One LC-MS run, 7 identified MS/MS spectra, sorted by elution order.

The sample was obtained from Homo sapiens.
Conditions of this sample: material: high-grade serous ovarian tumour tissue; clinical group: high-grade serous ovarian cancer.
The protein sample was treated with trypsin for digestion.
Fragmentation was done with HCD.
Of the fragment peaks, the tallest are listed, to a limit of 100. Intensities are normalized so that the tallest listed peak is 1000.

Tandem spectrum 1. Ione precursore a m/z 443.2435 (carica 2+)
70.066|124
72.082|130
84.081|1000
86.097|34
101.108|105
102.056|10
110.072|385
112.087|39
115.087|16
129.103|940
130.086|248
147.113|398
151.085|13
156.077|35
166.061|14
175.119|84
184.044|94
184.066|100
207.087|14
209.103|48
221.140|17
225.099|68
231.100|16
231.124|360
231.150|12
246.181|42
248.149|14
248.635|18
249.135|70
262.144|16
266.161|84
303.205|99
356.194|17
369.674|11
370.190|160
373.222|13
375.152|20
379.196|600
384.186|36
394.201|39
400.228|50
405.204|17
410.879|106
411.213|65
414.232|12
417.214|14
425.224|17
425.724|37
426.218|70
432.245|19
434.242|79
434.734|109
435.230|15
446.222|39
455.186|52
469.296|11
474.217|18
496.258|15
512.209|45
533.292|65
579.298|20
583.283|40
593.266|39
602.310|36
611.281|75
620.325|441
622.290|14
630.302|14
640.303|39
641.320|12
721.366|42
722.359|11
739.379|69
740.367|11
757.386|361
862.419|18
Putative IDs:
1) KHSTEGVK, almost certain
Modified residues: none
Formula: C37H64N12O13
Backbone bonds with an ion: 7 of 7
Neutral mass: 884.472 Da
Order not fixed by the main ion series: none
Peak identities: y1 = 147.113 | y2 = 246.181 | y3 = 303.205 | y4 = 432.245 | y5 = 533.292 | y6 = 620.325 | y7 = 757.386 | y7++ = 379.196 | b2 = 266.161 | b5 = 583.283 | b6 = 640.303 | b7 = 739.379 | b7++ = 370.190 | y1-H2O = 129.103 | y1-NH3 = 130.086 | y4-H2O = 414.232 | y6-H2O = 602.310 | b2-H2O = 248.149 | b2-NH3 = 249.135 | b6-H2O = 622.290 | b7-H2O = 721.366 | a1 = 101.108 | precursor-H2O++ = 434.242 | precursor-NH3++ = 434.734 | HS-H2O internal = 207.087 | HS internal = 225.099 | STEG internal = 375.152 | HSTE internal = 455.186 | V immonium = 72.082 | K-NH3 immonium = 84.081 | E immonium = 102.056 | H immonium = 110.072

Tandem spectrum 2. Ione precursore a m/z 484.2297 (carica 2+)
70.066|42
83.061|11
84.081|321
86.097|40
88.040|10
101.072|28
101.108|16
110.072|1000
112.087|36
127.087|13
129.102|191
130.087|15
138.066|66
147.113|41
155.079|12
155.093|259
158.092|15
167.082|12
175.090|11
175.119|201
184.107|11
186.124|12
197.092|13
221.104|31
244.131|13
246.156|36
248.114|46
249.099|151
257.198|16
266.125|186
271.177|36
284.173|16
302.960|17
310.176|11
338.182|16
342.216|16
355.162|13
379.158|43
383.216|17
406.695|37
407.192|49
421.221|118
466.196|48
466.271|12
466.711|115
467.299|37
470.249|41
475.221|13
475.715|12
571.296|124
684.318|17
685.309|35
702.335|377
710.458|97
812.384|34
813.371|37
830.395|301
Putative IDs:
1) HQMTSHAR, almost certain
Modified residues: none
Formula: C38H62N16O12S
Backbone bonds with an ion: 7 of 7
Neutral mass: 966.445 Da
Order not fixed by the main ion series: none
Peak identities: y1 = 175.119 | y2 = 246.156 | y3 = 383.216 | y4 = 470.249 | y5 = 571.296 | y6 = 702.335 | y7 = 830.395 | b2 = 266.125 | y1-NH3 = 158.092 | y6-NH3 = 685.309 | y7-H2O = 812.384 | y7-NH3 = 813.371 | y7-H2O++ = 406.695 | y7-NH3++ = 407.192 | b2-H2O = 248.114 | b2-NH3 = 249.099 | b3-H2O = 379.158 | precursor-H2O++ = 475.221 | precursor-NH3++ = 475.715 | Q immonium = 101.072 | H immonium = 110.072 | R-NH3 immonium = 112.087

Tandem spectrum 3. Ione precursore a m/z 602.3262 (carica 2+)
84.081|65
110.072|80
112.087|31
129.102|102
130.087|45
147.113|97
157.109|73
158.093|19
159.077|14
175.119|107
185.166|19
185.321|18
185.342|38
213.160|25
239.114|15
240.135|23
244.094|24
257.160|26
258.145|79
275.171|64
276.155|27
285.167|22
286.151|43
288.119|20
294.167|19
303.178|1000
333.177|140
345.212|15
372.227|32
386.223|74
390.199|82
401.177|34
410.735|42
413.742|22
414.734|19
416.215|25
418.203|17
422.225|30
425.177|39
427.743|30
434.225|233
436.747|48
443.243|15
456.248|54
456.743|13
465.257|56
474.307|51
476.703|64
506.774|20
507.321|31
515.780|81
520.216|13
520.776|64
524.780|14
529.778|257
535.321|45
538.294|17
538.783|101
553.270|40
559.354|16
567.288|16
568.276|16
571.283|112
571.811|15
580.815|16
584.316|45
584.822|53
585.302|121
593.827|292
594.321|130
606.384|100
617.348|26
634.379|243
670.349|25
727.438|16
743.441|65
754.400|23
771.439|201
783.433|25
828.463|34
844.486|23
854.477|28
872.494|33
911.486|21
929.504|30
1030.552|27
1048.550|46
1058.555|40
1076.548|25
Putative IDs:
1) (+42.01)-IHQLVHTGEK, almost certain
Modified residues: acetylation on the N-terminus
Formula: C53H86N16O16
Backbone bonds with an ion: 9 of 9
Neutral mass: 1202.638 Da
Order not fixed by the main ion series: none
Peak identities: y1 = 147.113 | y2 = 276.155 | y3 = 333.177 | y4 = 434.225 | y5 = 571.283 | y6 = 670.349 | y7 = 783.433 | y8 = 911.486 | y8++ = 456.248 | y9 = 1048.550 | y9++ = 524.780 | y1-H2O = 129.102 | y1-NH3 = 130.087 | y2-H2O = 258.145 | y4-H2O = 416.215 | y5-H2O = 553.270 | y9-H2O = 1030.552 | y9-H2O++ = 515.780 | TGE internal = 288.119 | HTGE internal = 425.177 | K-NH3 immonium = 84.081 | H immonium = 110.072

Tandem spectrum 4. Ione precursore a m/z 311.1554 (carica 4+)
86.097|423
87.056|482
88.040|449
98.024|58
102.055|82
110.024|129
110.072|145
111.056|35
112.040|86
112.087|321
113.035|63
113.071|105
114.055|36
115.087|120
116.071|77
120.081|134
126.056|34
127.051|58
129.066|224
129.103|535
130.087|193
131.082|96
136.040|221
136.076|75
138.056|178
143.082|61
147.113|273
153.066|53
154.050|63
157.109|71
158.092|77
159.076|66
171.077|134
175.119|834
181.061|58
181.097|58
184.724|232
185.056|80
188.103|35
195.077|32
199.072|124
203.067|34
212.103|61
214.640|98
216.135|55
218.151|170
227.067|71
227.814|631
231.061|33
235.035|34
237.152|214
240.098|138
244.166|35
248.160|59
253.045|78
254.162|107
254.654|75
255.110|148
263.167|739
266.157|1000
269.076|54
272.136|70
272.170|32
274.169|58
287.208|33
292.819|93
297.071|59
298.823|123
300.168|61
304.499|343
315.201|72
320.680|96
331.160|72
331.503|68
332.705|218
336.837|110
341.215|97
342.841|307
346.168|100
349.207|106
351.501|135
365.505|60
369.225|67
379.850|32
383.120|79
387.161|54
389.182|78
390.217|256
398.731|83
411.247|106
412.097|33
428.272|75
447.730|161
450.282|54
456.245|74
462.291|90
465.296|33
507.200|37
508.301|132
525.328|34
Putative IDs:
1) NTDDDRPPRR, almost certain
Modified residues: none
Formula: C48H80N20O19
Backbone bonds with an ion: 7 of 9
Neutral mass: 1240.592 Da
Order not fixed by the main ion series: N1-T2, P8-R9
Peak identities: y1 = 175.119 | y3 = 428.272 | y3++ = 214.640 | y4 = 525.328 | y4++ = 263.167 | y5++ = 341.215 | y5+++ = 227.814 | y6++ = 398.731 | y6+++ = 266.157 | y7++ = 456.245 | y7+++ = 304.499 | y8+++ = 342.841 | y1-H2O = 157.109 | y1-NH3 = 158.092 | y3-NH3 = 411.247 | y4-NH3 = 508.301 | y4-NH3++ = 254.654 | y5-NH3++ = 332.705 | y6-NH3++ = 390.217 | y7-NH3++ = 447.730 | b2-NH3 = 199.072 | a1 = 87.056 | a2 = 188.103 | DD-CO internal = 203.067 | DD internal = 231.061 | RP internal = 254.162 | DR internal = 272.136 | DDR internal = 387.161 | D immonium = 88.040 | R-NH3 immonium = 112.087

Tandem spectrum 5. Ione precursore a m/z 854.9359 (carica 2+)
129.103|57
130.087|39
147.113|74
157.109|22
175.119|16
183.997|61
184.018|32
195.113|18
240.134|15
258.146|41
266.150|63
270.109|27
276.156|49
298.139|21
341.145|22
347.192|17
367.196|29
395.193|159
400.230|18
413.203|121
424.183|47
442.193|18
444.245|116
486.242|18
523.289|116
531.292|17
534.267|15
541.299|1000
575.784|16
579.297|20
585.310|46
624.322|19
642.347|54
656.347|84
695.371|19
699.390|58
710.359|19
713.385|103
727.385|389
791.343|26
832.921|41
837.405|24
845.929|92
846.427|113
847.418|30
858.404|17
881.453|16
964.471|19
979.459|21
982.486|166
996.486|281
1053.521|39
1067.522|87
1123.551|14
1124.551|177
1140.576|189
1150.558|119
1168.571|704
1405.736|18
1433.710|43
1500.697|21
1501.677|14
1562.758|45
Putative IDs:
1) RQSNVAAPGDATPPAEK, almost certain
Modified residues: none
Formula: C71H117N23O26
Backbone bonds with an ion: 12 of 16
Neutral mass: 1707.857 Da
Order not fixed by the main ion series: R1-N4, P8-G9
Peak identities: y1 = 147.113 | y2 = 276.156 | y3 = 347.192 | y4 = 444.245 | y5 = 541.299 | y6 = 642.347 | y7 = 713.385 | y10 = 982.486 | y11 = 1053.521 | y12 = 1124.551 | b4 = 486.242 | b5 = 585.310 | b6 = 656.347 | b7 = 727.385 | b9 = 881.453 | b10 = 996.486 | b11 = 1067.522 | b11++ = 534.267 | b12 = 1168.571 | b15 = 1433.710 | b16 = 1562.758 | y1-H2O = 129.103 | y1-NH3 = 130.087 | y2-H2O = 258.146 | y5-H2O = 523.289 | y7-H2O = 695.371 | y10-H2O = 964.471 | b7-NH3 = 710.359 | b10-NH3 = 979.459 | b12-H2O = 1150.558 | b12-H2O++ = 575.784 | a7 = 699.390 | a12 = 1140.576 | precursor-H2O++ = 845.929 | precursor-NH3++ = 846.427 | PP internal = 195.113 | AAP internal = 240.134 | PPA internal = 266.150 | PGD internal = 270.109 | PAE internal = 298.139 | APGD internal = 341.145 | ATPP internal = 367.196 | PPAE internal = 395.193 | PGDAT internal = 442.193

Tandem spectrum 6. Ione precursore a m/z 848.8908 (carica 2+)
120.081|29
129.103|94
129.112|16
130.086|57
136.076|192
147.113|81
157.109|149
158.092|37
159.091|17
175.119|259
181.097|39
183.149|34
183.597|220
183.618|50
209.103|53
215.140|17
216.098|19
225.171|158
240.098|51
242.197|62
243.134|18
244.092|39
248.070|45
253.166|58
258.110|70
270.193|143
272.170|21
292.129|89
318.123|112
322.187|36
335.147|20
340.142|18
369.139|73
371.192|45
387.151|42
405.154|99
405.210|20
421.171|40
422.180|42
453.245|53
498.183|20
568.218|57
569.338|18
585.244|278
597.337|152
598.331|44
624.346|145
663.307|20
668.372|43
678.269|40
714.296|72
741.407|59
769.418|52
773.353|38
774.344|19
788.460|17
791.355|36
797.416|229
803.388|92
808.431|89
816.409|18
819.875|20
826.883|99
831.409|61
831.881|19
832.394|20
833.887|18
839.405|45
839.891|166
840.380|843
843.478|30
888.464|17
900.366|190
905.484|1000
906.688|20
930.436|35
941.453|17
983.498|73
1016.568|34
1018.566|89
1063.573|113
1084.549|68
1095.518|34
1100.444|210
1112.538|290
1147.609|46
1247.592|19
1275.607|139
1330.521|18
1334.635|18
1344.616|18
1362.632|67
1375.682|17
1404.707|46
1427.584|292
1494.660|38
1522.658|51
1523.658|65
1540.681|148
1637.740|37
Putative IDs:
1) RLPTEAEWEYSC(+57.02)R, almost certain
Modified residues: carbamidomethylation on C12
Formula: C73H109N21O24S
Backbone bonds with an ion: 11 of 12
Neutral mass: 1695.767 Da
Order not fixed by the main ion series: T4-E5
Peak identities: y1 = 175.119 | y2 = 335.147 | y3 = 422.180 | y4 = 585.244 | y5 = 714.296 | y6 = 900.366 | y8 = 1100.444 | y10 = 1330.521 | y11 = 1427.584 | y12 = 1540.681 | b2 = 270.193 | b5 = 597.337 | b6 = 668.372 | b7 = 797.416 | b8 = 983.498 | b9 = 1112.538 | b10 = 1275.607 | b11 = 1362.632 | b12 = 1522.658 | y1-H2O = 157.109 | y1-NH3 = 158.092 | y2-NH3 = 318.123 | y3-NH3 = 405.154 | y4-NH3 = 568.218 | y12-NH3 = 1523.658 | b2-NH3 = 253.166 | b9-NH3 = 1095.518 | b11-H2O = 1344.616 | a1 = 129.112 | a2 = 242.197 | a5 = 569.338 | a7 = 769.418 | a9 = 1084.549 | a11 = 1334.635 | a12 = 1494.660 | precursor-H2O++ = 839.891 | precursor-NH3++ = 840.380 | SC(+57.02) internal = 248.070 | Y immonium = 136.076 | W immonium = 159.091

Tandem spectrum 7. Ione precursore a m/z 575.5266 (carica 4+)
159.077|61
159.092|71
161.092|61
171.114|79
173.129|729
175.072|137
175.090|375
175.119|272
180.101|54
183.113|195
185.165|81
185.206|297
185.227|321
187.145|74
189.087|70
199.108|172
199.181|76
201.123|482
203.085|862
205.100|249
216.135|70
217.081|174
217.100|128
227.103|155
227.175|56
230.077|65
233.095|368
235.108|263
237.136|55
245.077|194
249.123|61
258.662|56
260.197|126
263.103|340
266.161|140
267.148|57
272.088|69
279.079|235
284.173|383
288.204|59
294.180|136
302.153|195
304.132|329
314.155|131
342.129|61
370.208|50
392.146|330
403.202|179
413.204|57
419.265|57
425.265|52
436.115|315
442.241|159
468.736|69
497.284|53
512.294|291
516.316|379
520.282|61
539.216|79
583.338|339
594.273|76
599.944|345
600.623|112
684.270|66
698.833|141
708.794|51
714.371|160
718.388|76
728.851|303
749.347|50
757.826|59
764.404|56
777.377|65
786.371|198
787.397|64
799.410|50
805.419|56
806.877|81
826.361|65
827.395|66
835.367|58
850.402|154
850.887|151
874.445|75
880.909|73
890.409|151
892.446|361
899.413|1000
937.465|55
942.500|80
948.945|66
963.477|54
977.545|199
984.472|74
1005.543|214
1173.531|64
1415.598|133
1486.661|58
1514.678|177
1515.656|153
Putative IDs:
1) VTMAVPEDLREAC(+57.02)SNENVHK, almost certain
Modified residues: carbamidomethylation on C13
Formula: C94H155N29O34S2
Backbone bonds with an ion: 10 of 19
Neutral mass: 2298.077 Da
Order not fixed by the main ion series: V1-T2, L9-C13, S14-E16, N17-V18, H19-K20
Peak identities: y2 = 284.173 | y4 = 497.284 | y7 = 827.395 | y12++ = 728.851 | y13++ = 786.371 | y14++ = 850.887 | y15++ = 899.413 | y15+++ = 599.944 | y16++ = 948.945 | y17++ = 984.472 | b2 = 201.123 | b4 = 403.202 | y2-H2O = 266.161 | y2-NH3 = 267.148 | y15-H2O++ = 890.409 | b2-H2O = 183.113 | b3-H2O = 314.155 | a2 = 173.129 | MAV internal = 302.153 | TMA internal = 304.132 | PED internal = 342.129